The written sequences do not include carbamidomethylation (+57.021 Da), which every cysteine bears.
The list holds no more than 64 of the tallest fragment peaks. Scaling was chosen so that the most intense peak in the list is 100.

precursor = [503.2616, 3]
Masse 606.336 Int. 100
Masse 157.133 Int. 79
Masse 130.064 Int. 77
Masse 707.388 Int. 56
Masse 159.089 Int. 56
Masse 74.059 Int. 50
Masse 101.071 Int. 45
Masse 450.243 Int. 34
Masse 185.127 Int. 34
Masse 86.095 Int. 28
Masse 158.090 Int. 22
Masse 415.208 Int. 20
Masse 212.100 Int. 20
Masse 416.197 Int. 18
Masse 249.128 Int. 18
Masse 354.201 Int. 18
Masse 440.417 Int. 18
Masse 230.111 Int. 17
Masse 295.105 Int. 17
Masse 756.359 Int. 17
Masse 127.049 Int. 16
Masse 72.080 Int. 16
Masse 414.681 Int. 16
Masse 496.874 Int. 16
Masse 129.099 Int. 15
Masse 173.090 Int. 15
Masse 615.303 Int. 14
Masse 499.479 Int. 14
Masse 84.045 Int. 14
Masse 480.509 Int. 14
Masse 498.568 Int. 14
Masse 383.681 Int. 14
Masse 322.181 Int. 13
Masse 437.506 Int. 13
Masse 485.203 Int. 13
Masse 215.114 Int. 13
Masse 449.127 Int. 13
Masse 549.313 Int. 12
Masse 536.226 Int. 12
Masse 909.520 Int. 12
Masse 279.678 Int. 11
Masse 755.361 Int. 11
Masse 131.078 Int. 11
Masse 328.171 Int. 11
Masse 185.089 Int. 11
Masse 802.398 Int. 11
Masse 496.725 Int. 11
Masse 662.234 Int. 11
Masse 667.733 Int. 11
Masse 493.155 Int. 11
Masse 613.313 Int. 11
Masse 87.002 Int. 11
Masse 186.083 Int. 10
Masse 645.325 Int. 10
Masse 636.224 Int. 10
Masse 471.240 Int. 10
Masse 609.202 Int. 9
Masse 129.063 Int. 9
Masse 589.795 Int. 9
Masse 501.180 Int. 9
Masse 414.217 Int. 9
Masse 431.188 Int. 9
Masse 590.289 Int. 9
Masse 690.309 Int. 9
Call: ALQTSNWTGVQFR
Chance of being right: 99%
PTMs: none | Calculated monoisotopic mass: 1506.7579 Da | Precursor mass error: +3.3 ppm | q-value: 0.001 | Measured neutral mass: 1506.763 Da | Order not shown by the fragments: A1-L2, Q3-N6, F12-R13
Labelled peaks: [(72.080, "Imm-V"), (74.059, "Imm-T"), (84.045, "Imm-Q-17"), (86.095, "Imm-L/I"), (101.071, "Imm-Q"), (157.133, "a2"), (158.090, "y1-17"), (185.127, "b2"), (322.181, "y2"), (354.201, "y6(2+)"), (431.188, "internal-QTSN"), (450.243, "y3"), (549.313, "y4"), (589.795, "y10-17(2+)"), (606.336, "y5"), (615.303, "b6"), (707.388, "y6")]

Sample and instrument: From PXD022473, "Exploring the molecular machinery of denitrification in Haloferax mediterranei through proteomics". Species of origin: Haloferax mediterranei ATCC 33500. Experimental condition: strain: R-4 (ATCC 33500); material: membrane fraction (detergent micelles); genotype: wild type; treatment: anaerobic with 50 mM nitrate (denitrifying); time: 6 days anaerobic incubation; medium: 20% salt water with 0.5% yeast extract; extract: Triton X-100 solubilised membrane proteins; method: reversed-phase peptide LC, positive ESI QTOF, Auto MS/MS. Cleavage enzyme: trypsin. Tandem mass spectra were obtained by CID.